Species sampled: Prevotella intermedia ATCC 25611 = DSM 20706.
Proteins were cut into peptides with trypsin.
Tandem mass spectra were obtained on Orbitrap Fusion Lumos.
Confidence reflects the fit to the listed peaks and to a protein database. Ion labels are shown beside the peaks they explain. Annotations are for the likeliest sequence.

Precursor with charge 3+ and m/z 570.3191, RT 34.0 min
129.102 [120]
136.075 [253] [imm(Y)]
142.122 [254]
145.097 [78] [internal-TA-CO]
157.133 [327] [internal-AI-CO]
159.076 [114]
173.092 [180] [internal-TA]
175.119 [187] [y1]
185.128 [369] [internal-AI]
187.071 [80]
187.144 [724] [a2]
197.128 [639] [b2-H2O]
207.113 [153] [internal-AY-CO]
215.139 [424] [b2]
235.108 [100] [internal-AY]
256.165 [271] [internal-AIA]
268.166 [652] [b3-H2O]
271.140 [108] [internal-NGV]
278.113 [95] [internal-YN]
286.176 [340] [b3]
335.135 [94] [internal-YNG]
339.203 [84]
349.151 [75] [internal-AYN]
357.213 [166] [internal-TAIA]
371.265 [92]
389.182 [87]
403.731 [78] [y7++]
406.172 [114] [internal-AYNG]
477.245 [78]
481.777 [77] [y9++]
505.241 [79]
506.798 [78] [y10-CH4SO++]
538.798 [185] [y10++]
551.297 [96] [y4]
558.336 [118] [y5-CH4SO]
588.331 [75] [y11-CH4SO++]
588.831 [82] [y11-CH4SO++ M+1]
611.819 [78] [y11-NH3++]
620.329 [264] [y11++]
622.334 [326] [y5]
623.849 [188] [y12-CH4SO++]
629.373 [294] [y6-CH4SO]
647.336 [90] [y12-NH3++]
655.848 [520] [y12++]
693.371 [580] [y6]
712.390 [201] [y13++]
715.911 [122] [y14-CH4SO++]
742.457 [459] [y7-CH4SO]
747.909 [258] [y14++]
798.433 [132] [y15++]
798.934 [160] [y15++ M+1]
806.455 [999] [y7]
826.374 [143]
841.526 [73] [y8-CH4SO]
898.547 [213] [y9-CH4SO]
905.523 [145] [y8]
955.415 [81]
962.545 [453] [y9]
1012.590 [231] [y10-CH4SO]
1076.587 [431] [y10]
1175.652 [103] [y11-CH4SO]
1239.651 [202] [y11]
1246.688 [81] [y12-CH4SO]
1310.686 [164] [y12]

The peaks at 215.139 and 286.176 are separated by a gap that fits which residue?
Observed 71.037, residue mass 71.037, matched to alanine (A).

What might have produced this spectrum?
  ITAIAYNGVLAAM(ox)TKR	high, 99%

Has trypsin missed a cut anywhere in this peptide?
Count: 1. Location: after K15.

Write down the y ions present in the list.
y1, y4, y5, y6, y7, y8, y9, y10, y11, y12, y13, y14 and y15.

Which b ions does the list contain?
b2 and b3.

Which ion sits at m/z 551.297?
The signal at m/z 551.297 corresponds to y4, namely the last 4 residues (MTKR), charge 1+.